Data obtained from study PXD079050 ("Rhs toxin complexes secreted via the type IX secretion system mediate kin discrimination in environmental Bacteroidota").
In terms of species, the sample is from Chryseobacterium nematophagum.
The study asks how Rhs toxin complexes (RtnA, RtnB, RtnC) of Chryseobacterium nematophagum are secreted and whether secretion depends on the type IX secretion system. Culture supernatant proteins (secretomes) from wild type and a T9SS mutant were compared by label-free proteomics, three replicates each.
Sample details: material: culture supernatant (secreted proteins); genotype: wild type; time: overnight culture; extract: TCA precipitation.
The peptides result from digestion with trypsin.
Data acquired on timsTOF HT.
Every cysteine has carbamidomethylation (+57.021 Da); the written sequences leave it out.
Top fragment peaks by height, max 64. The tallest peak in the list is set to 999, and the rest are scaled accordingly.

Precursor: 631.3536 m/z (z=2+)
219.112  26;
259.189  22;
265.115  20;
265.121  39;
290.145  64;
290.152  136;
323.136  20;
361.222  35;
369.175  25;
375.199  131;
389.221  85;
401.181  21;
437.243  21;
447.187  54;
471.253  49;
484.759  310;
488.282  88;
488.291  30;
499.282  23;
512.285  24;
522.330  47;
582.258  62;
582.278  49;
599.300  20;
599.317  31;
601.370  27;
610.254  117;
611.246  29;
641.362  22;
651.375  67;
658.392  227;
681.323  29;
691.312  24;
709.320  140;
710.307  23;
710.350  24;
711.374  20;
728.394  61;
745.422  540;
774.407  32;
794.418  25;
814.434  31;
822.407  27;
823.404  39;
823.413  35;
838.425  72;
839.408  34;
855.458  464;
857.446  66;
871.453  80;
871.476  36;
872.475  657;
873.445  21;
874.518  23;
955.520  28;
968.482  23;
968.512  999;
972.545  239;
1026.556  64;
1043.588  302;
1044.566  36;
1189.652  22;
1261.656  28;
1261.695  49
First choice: AFAVQSGLLNNK
Chance of being right: 0.99
Theoretical neutral mass: 1260.6826 Da; Intensity explained: 42%; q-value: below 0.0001; Precursor neutral mass: 1260.693 Da; Stretches of unproven order: A1-F2, N10-K12
Peak annotations:
375.199 y3
488.282 y4
601.370 y5
658.392 y6
745.422 y7
437.243 y8(2+)
972.545 y9
1043.588 y10
219.112 b2
290.152 b3
389.221 b4
774.407 b8
471.253 y4-NH3
641.362 y6-NH3
728.394 y7-NH3
855.458 y8-H2O
955.520 y9-NH3
1026.556 y10-NH3
361.222 a4
1261.695 p